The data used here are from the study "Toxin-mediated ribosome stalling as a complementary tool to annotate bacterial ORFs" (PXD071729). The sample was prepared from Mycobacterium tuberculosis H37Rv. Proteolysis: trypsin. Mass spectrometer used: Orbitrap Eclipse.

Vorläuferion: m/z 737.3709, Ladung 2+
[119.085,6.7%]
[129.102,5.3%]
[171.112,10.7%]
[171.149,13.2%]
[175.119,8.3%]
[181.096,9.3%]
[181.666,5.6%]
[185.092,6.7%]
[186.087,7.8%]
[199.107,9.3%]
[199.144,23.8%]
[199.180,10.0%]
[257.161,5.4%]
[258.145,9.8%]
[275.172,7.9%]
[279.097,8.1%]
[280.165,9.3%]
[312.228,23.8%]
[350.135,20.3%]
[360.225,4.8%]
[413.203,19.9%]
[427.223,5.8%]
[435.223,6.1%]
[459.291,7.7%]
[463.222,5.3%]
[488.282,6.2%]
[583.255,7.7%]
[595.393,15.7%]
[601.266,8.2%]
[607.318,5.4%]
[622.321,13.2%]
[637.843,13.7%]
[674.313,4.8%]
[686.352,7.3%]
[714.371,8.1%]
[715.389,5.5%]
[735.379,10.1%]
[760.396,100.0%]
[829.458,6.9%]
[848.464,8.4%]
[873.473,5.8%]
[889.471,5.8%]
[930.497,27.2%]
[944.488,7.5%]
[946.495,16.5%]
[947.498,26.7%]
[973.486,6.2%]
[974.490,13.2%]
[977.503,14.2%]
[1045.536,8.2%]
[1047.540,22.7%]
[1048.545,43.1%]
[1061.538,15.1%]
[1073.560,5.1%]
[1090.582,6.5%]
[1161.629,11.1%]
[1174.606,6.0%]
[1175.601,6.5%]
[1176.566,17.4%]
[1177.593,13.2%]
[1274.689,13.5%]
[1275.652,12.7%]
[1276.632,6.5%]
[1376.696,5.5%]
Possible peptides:
1. PTVDMGIPGASVSSR | 99%
Elemental formula: C61H104N18O22S
Monoisotopic mass: 1472.7293 Da
Backbone bonds with an ion: 8 of 14
Order not shown by the fragments: P8-S14
Peak labels: a2 = 171.112, y1 = 175.119, b2-H2O = 181.096, b2 = 199.107, internal ASV = 258.145, b3-H2O = 280.165, b4 = 413.203, b6-H2O = 583.255, b6 = 601.266, y8 = 760.396, y9 = 873.473, y10 = 930.497, y11 = 1061.538, y12 = 1176.566, y13 = 1275.652, y14 = 1376.696